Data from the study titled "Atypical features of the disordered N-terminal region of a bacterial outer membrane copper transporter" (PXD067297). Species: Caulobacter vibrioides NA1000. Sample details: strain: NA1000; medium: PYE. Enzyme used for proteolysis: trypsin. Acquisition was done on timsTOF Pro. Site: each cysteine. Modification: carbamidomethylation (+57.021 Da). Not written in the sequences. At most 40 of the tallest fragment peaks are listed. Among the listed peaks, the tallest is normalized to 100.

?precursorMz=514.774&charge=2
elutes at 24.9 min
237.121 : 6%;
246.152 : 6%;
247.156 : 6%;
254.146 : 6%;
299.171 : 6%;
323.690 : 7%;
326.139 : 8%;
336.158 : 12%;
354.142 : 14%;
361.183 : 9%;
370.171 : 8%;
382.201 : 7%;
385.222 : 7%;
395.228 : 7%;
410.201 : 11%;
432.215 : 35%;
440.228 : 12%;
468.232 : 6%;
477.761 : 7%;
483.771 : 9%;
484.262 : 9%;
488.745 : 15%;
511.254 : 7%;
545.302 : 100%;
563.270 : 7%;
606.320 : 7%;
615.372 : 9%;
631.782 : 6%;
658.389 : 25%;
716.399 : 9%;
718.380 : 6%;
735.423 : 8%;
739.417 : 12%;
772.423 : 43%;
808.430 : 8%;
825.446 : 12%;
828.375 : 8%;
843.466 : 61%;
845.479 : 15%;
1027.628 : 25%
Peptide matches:
* GQANLLADAR (high)
Modified residues: none
Monoisotopic mass: 1027.5411 Da
Explained intensity: 54%
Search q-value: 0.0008
From protein: Heat-inducible transcription repressor HrcA (hrcA, B8GXP3)
Location: 251-260
Order not fixed by the main ion series: G1-Q2, A9-R10
What each peak is: 246.152 -> y2, 299.171 -> internal-ANL, 354.142 -> b4-NH3, 361.183 -> y3, 432.215 -> y4, 477.761 -> y9-NH3++, 545.302 -> y5, 658.389 -> y6, 772.423 -> y7, 825.446 -> y8-H2O, 843.466 -> y8